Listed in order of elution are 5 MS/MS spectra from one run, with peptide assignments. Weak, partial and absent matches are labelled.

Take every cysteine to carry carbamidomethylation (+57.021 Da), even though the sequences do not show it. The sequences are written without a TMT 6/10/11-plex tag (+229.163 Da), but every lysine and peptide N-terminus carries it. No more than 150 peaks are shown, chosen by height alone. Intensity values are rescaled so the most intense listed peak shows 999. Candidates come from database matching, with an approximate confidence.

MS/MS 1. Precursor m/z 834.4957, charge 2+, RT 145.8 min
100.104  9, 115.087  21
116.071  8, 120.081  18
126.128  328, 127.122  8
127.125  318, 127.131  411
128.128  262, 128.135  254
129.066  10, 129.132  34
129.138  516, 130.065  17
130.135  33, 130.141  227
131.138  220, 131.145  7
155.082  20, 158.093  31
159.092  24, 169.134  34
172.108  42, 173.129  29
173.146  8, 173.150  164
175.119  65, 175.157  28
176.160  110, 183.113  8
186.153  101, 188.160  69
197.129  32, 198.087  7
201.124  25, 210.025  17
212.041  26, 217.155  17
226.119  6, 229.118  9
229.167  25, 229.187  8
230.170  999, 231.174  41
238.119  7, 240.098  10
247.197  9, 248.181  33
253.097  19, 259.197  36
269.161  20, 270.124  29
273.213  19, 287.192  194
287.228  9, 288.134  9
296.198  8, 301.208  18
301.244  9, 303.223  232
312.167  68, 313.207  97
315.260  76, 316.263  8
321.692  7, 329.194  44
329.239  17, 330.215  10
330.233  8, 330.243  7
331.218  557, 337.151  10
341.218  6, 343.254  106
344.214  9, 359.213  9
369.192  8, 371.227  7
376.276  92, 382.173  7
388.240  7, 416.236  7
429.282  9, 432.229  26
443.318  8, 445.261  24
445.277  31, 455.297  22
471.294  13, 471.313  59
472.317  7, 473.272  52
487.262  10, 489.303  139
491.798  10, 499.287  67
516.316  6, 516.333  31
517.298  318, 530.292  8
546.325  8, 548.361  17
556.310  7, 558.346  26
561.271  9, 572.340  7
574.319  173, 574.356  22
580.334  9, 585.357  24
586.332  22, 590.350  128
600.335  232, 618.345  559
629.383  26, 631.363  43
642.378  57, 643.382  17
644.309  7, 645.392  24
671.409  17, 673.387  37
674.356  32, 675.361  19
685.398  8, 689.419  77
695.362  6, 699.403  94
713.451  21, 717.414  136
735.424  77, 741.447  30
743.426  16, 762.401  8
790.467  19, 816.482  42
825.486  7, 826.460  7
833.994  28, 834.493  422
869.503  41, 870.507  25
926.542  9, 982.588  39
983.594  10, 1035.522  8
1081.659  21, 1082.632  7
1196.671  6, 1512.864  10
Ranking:
* LQNGVQLVVGTPGR isolated at M+1 (0.90)
Modifications: only the fixed ones | Formula: C70[13C]4H128N21[15N]O21 | Matched intensity: 49% | Order not fixed by the main ion series: G10-T11, P12-G13
Peak annotations: 126.128: reporter ion | 127.122: reporter ion | 127.125: reporter ion | 127.131: reporter ion | 128.128: reporter ion | 128.135: reporter ion | 129.132: reporter ion | 129.138: reporter ion | 130.135: reporter ion | 130.141: reporter ion | 131.138: reporter ion | 131.145: reporter ion | 158.093: y1-NH3 | 175.119: y1 | 230.170: tag ion | 231.174: tag ion isotope | 312.167: y3-NH3 | 315.260: a1 | 316.263: a1 isotope | 329.194: y3 | 343.254: b1 | 443.318: a2 | 471.313: b2 | 472.317: b2 isotope | 487.262: y5 | 585.357: b3 | 586.332: y6 | 642.378: b4 | 643.382: b4 isotope | 685.398: y7 | 713.451: a5 | 741.447: b5 | 825.486: parent-NH3++ | 833.994: parent++ | 834.493: parent++ isotope | 869.503: b6 | 870.507: b6 isotope | 926.542: y9 | 982.588: b7 | 983.594: b7 isotope | 1081.659: b8 | 1082.632: y11 | 1196.671: y12

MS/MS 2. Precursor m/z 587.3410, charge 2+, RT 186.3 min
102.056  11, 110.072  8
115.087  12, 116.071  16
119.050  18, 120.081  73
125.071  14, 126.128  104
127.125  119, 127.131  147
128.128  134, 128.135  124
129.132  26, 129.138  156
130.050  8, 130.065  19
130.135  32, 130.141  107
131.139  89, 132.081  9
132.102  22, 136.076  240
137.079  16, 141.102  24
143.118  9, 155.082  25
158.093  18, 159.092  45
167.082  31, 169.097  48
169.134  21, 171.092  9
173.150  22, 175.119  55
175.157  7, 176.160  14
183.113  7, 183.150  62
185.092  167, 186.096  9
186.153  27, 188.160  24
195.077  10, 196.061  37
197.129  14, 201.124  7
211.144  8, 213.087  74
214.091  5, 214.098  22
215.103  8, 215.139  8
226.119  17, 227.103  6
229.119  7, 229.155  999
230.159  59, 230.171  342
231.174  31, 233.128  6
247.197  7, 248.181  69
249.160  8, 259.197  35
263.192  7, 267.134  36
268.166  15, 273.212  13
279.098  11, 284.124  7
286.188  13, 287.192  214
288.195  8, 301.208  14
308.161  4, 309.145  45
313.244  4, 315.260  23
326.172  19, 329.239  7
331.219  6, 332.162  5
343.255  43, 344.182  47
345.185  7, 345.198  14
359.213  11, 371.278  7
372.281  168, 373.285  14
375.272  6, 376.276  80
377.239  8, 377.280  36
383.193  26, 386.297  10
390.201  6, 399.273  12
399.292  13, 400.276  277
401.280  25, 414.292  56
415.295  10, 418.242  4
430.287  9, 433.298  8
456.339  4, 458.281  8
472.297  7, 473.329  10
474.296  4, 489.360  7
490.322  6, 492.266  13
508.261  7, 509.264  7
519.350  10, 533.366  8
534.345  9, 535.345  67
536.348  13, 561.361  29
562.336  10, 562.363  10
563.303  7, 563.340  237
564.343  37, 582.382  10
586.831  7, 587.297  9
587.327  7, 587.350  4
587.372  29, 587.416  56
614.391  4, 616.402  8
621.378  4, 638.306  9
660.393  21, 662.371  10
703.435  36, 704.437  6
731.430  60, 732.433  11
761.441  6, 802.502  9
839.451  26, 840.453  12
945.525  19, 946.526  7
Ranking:
* GIYPAVDPL (0.99)
Modifications: only the fixed ones | Formula: C53[13C]4H89N10[15N]O15 | Matched intensity: 73% | Order not fixed by the main ion series: none
Peak annotations: 126.128: reporter ion | 127.125: reporter ion | 127.131: reporter ion | 128.128: reporter ion | 128.135: reporter ion | 129.132: reporter ion | 129.138: reporter ion | 130.135: reporter ion | 130.141: reporter ion | 131.139: reporter ion | 132.102: y1 | 136.076: Imm-Y | 137.079: Imm-Y isotope | 141.102: int PA-CO | 169.097: int PA | 185.092: int DP-CO | 186.096: int DP-CO isotope | 211.144: y2-H2O | 213.087: int DP | 214.091: int DP isotope | 215.103: int VD | 229.155: y2 | 230.159: y2 isotope | 230.171: tag ion | 231.174: tag ion isotope | 259.197: a1 | 268.166: int PAV | 287.192: b1 | 288.195: b1 isotope | 326.172: y3-H2O | 332.162: int YPA | 344.182: y3 | 345.185: y3 isotope | 372.281: a2 | 373.285: a2 isotope | 383.193: int PAVD | 400.276: b2 | 401.280: b2 isotope | 535.345: a3 | 536.348: a3 isotope | 563.340: b3 | 564.343: b3 isotope | 660.393: b4 | 703.435: a5 | 704.437: a5 isotope | 731.430: b5 | 732.433: b5 isotope | 945.525: b7 | 946.526: b7 isotope

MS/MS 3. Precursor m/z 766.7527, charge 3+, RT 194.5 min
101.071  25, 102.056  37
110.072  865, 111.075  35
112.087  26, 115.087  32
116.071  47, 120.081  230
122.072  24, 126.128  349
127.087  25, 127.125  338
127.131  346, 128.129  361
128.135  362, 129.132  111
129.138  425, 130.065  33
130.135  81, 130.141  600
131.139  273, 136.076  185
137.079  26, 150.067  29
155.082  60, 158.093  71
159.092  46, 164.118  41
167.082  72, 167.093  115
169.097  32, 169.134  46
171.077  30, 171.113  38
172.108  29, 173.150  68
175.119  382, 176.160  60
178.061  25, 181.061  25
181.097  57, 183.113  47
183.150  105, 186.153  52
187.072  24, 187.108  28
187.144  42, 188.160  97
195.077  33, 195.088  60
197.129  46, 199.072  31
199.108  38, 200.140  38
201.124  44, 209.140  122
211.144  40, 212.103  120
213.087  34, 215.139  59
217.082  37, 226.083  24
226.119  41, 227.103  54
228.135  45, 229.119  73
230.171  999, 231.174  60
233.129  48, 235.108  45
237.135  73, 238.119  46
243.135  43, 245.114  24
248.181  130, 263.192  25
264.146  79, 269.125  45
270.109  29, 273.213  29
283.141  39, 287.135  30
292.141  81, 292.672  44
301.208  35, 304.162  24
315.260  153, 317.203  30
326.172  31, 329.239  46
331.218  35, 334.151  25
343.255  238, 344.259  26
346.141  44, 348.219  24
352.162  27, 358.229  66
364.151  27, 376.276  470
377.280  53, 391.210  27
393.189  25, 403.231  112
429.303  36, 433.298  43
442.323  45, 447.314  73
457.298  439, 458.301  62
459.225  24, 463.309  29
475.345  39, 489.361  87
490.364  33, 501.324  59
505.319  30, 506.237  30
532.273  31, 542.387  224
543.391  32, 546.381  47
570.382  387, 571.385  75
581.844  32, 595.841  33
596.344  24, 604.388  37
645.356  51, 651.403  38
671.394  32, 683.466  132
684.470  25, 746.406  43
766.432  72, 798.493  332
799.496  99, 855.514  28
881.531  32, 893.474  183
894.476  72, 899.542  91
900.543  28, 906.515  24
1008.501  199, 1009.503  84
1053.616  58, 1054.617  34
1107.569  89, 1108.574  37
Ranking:
* INIIDTPGHVDFTLEVER isolated at M+1 (0.70)
* INIIDTPGHVDFTIEVER isolated at M+1 (0.25)
Peak annotations under the best match: 102.056: Imm-E | 110.072: Imm-H | 111.075: Imm-H isotope | 112.087: Imm-R-NH3 | 120.081: Imm-F | 126.128: reporter ion | 127.087: int PG-CO | 127.125: reporter ion | 127.131: reporter ion | 128.129: reporter ion | 128.135: reporter ion | 129.132: reporter ion | 129.138: reporter ion | 130.135: reporter ion | 130.141: reporter ion | 131.139: reporter ion | 155.082: int PG | 158.093: y1-NH3 | 167.093: int GH-CO | 171.113: int TP-CO | 175.119: y1 | 181.097: int TP-H2O | 187.144: int TL-CO | 195.088: int GH | 197.129: int TL-H2O | 199.072: int DT-H2O | 199.108: int TP | 200.140: int NI-CO | 201.124: int ID-CO | 209.140: int HV-CO | 215.139: int TL | 217.082: int DT | 228.135: int NI | 229.119: int ID | 230.171: tag ion | 231.174: tag ion isotope | 237.135: int HV | 243.135: int LE | 287.135: y2-NH3 | 292.141: int PGH | 304.162: y2 | 315.260: a1 | 343.255: b1 | 344.259: b1 isotope | 346.141: int DFT-H2O | 352.162: int HVD | 364.151: int DFT | 391.210: int PGHV | 393.189: int TPGH | 403.231: y3 | 429.303: a2 | 457.298: b2 | 458.301: b2 isotope | 506.237: int PGHVD | 532.273: y4 | 542.387: a3 | 543.391: a3 isotope | 570.382: b3 | 571.385: b3 isotope | 595.841: b9++ | 596.344: b9++ isotope | 645.356: y5 | 683.466: b4 | 684.470: b4 isotope | 746.406: y6 | 798.493: b5 | 799.496: b5 isotope | 881.531: b6-H2O | 893.474: y7 | 894.476: y7 isotope | 899.542: b6 | 900.543: b6 isotope | 1008.501: y8 | 1009.503: y8 isotope | 1053.616: b8 | 1054.617: b8 isotope | 1107.569: y9 | 1108.574: y9 isotope

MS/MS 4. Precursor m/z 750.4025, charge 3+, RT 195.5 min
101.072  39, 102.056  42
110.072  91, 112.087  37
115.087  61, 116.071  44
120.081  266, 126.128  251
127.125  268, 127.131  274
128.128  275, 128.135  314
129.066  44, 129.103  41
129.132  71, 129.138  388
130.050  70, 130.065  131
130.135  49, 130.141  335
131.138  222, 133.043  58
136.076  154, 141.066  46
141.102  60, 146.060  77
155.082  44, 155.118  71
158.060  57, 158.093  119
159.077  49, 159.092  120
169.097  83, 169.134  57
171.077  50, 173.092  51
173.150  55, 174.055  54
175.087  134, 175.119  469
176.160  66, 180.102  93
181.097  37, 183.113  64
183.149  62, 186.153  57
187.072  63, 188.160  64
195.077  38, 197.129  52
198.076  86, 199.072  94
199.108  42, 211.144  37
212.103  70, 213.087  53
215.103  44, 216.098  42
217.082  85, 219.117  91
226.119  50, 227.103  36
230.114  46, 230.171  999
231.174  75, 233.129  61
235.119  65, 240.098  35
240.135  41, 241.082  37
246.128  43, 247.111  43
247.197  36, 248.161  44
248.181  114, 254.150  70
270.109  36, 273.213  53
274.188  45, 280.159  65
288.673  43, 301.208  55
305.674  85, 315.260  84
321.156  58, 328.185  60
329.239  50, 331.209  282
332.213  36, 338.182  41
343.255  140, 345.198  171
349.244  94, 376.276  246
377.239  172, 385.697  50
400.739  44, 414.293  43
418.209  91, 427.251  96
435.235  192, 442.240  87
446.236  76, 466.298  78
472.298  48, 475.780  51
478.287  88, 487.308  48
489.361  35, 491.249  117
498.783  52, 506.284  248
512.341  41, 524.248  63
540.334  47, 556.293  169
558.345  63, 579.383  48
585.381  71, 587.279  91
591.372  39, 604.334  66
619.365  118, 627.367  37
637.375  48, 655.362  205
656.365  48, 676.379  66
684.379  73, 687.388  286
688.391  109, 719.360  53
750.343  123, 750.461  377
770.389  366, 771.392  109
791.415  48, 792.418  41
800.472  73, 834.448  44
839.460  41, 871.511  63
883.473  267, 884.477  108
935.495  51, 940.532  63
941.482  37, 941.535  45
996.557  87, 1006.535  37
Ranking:
* DPNVDLIM(ox)VATGTGIAPYR isolated at M+1 (0.99)
Modifications: oxidation on M8 | Formula: C96[13C]4H163N24[15N]O31S | Matched intensity: 44% | Order not fixed by the main ion series: P2-N3, M8-V9, G12-T13, G14-A16
Peak annotations: 112.087: Imm-R-NH3 | 126.128: reporter ion | 127.125: reporter ion | 127.131: reporter ion | 128.128: reporter ion | 128.135: reporter ion | 129.132: reporter ion | 129.138: reporter ion | 130.135: reporter ion | 130.141: reporter ion | 131.138: reporter ion | 136.076: Imm-Y | 158.093: y1-NH3 | 175.119: y1 | 212.103: int ATG-H2O | 216.098: int GTG | 230.114: int ATG | 230.171: tag ion | 231.174: tag ion isotope | 321.156: y2-NH3 | 328.185: int VDL | 338.182: y2 | 345.198: b1 | 418.209: y3-NH3 | 435.235: y3 | 556.293: b3 | 627.367: a4 | 655.362: b4 | 656.365: b4 isotope | 676.379: y6 | 770.389: b5 | 771.392: b5 isotope | 834.448: y8 | 883.473: b6 | 884.477: b6 isotope | 935.495: y9 | 996.557: b7 | 1006.535: y10

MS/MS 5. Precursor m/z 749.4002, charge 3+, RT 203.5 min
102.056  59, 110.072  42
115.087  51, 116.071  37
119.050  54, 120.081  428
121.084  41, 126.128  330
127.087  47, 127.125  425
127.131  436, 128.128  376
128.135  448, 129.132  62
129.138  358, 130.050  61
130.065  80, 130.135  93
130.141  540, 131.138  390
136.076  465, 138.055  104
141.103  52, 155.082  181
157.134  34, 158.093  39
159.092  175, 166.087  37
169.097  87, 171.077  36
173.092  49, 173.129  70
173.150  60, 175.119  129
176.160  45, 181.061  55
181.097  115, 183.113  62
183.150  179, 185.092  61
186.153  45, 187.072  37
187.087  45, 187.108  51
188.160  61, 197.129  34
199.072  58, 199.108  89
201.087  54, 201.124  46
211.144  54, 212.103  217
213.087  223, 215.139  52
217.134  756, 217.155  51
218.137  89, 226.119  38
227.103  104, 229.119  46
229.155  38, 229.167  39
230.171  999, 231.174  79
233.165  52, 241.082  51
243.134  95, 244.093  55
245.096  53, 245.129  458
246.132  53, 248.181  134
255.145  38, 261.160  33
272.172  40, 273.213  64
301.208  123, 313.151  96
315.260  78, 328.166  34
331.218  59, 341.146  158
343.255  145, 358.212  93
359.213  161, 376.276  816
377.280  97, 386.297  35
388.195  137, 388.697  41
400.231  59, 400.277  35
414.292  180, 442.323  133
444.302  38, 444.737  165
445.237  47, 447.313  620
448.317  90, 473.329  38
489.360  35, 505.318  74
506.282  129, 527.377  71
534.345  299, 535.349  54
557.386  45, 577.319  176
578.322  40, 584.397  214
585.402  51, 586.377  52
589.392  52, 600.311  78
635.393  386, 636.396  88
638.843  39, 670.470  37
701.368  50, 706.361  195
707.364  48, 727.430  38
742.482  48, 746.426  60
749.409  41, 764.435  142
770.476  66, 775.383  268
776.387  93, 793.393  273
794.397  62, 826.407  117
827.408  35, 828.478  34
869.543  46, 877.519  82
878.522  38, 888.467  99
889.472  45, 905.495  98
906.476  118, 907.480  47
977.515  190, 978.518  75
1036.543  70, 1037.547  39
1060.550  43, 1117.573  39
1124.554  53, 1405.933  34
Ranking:
* EFAESLAM(ox)PFLETSAK isolated at M+1 (0.99)
Modifications: oxidation on M8 | Formula: C96[13C]8H163N19[15N]2O31S | Matched intensity: 53% | Order not fixed by the main ion series: P9-F10
Peak annotations: 102.056: Imm-E | 120.081: Imm-F | 121.084: Imm-F isotope | 126.128: reporter ion | 127.125: reporter ion | 127.131: reporter ion | 128.128: reporter ion | 128.135: reporter ion | 129.132: reporter ion | 129.138: reporter ion | 130.135: reporter ion | 130.141: reporter ion | 131.138: reporter ion | 230.171: tag ion | 231.174: tag ion isotope | 331.218: a1 | 358.212: int PFL | 359.213: b1 | 376.276: y1 | 377.280: y1 isotope | 447.313: y2 | 448.317: y2 isotope | 506.282: b2 | 534.345: y3 | 535.349: y3 isotope | 577.319: b3 | 578.322: b3 isotope | 635.393: y4 | 636.396: y4 isotope | 706.361: b4 | 707.364: b4 isotope | 746.426: y5-H2O | 764.435: y5 | 775.383: b5-H2O | 776.387: b5-H2O isotope | 793.393: b5 | 794.397: b5 isotope | 877.519: y6 | 878.522: y6 isotope | 888.467: b6-H2O | 889.472: b6-H2O isotope | 906.476: b6 | 907.480: b6 isotope | 977.515: b7 | 978.518: b7 isotope | 1060.550: b8-CH4SO | 1124.554: b8

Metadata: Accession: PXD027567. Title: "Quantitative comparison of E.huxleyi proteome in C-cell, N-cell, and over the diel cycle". The sample was sourced from Emiliania huxleyi. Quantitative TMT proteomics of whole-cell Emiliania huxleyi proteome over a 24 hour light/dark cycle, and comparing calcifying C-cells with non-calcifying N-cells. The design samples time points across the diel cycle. The protease used was trypsin. Note that the data were acquired on Q Exactive HF with HCD fragmentation.